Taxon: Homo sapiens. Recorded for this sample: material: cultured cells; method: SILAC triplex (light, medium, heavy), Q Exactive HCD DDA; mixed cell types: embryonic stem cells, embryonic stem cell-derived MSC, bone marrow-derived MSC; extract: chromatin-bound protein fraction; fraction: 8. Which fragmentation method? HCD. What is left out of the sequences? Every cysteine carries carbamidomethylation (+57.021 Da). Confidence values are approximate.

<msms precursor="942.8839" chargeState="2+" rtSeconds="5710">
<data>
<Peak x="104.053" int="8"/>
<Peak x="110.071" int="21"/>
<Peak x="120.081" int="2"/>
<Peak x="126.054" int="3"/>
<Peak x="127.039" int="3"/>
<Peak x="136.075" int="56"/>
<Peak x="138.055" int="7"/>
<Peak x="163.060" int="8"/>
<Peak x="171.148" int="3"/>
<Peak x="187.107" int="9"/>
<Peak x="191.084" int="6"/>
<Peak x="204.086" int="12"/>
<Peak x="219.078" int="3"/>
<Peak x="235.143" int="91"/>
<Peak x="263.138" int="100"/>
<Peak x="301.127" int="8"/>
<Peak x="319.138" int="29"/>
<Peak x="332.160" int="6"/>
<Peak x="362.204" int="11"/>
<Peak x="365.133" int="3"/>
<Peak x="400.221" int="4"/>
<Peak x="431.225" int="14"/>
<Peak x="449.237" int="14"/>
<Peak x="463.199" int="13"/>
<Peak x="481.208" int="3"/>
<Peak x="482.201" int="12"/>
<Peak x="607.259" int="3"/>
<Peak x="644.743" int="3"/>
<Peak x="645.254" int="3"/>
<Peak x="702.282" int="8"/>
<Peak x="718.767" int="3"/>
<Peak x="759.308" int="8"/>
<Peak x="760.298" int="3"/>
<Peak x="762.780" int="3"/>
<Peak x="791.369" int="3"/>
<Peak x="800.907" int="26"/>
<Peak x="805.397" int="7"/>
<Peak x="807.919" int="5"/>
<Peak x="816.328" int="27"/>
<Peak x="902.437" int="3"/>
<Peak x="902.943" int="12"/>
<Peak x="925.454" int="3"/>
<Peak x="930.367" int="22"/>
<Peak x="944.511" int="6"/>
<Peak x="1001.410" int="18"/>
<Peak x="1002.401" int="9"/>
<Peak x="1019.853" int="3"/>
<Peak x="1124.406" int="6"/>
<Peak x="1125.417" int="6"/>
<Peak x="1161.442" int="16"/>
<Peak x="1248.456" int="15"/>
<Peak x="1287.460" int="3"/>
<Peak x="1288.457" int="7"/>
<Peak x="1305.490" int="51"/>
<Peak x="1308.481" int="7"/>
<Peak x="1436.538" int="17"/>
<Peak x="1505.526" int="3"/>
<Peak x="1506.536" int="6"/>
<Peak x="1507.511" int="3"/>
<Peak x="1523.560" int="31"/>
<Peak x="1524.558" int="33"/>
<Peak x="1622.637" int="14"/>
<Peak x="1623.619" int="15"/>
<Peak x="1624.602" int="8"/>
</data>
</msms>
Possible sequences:
1. YVVSMGSCANGGGYYHY | confident, 99%
Mods: only the fixed ones; Chemical formula: C83H113N21O26S2; Calculated monoisotopic mass: 1883.7607 Da; Precursor error: -4.0 ppm; Species: Homo sapiens; Residues whose order the peaks leave open: Y1-V2, H16-Y17
Identified fragments: 319.138 is y2, 482.201 is y3, 645.254 is y4, 702.282 is y5, 759.308 is y6, 816.328 is y7, 930.367 is y8, 1001.410 is y9, 1161.442 is y10, 1248.456 is y11, 1305.490 is y12, 1436.538 is y13, 718.767 is y13++, 1523.560 is y14, 1622.637 is y15, 263.138 is b2, 362.204 is b3, 449.237 is b4, 301.127 is y2-H2O, 1287.460 is y12-H2O, 1288.457 is y12-NH3, 644.743 is y12-NH3++, 1506.536 is y14-NH3, 431.225 is b4-H2O, 235.143 is a2, 187.107 is VS internal, 191.084 is SM-CO internal, 219.078 is SM internal, 104.053 is M immonium, 110.071 is H immonium, 136.075 is Y immonium, 1524.558 is y14 13C